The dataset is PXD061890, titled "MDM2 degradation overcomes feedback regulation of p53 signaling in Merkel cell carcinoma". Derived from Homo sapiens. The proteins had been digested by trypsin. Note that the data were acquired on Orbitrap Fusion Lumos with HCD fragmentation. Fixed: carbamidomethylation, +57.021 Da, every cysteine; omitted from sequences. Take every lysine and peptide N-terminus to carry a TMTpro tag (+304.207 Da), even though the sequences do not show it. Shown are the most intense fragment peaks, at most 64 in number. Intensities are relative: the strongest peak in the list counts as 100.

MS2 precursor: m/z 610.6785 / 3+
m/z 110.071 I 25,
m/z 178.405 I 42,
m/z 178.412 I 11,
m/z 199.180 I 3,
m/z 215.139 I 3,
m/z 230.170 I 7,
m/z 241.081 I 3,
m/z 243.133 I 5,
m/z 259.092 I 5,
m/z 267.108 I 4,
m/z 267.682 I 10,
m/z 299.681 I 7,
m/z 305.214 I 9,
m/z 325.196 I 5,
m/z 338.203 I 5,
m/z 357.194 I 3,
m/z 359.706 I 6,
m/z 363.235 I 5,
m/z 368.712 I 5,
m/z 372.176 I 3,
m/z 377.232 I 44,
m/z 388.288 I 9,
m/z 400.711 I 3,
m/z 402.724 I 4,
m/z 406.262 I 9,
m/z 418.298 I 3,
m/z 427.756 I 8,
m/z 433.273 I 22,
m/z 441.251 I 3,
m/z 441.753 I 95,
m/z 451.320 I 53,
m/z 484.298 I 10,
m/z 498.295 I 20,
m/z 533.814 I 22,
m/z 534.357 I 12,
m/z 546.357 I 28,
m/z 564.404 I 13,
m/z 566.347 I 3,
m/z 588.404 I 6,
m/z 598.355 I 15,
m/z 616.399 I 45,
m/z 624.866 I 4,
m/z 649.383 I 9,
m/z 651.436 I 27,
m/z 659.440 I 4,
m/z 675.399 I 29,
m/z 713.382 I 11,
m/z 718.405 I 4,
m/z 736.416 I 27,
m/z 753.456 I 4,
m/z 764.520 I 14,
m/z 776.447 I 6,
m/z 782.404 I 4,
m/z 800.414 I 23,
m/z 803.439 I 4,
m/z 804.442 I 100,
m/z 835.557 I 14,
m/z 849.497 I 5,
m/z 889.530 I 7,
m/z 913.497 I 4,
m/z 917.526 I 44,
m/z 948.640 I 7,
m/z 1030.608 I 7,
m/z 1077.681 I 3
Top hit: QLEELLSDM[Oxidation]K
Assignment confidence: very high
Elemental formula: C67[13C]14H138N14[15N]4O26S
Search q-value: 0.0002
Precursor neutral mass: 1829.014 Da
Stretches of unproven order: none
Matched peaks: 267.682 y2-CH4SO(2+), 299.681 y2(2+), 305.214 tag ion, 325.196 y3-CH4SO(2+), 357.194 y3(2+), 368.712 y4-CH4SO(2+), 372.176 internal LEE, 400.711 y4(2+), 433.273 b1, 451.320 y1, 534.357 y2-CH4SO, 546.357 b2, 598.355 y2, 649.383 y3-CH4SO, 675.399 b3, 713.382 y3, 736.416 y4-CH4SO, 776.447 a4, 782.404 y4-H2O, 800.414 y4, 804.442 b4, 849.497 y5-CH4SO, 889.530 a5, 913.497 y5, 917.526 b5, 1030.608 b6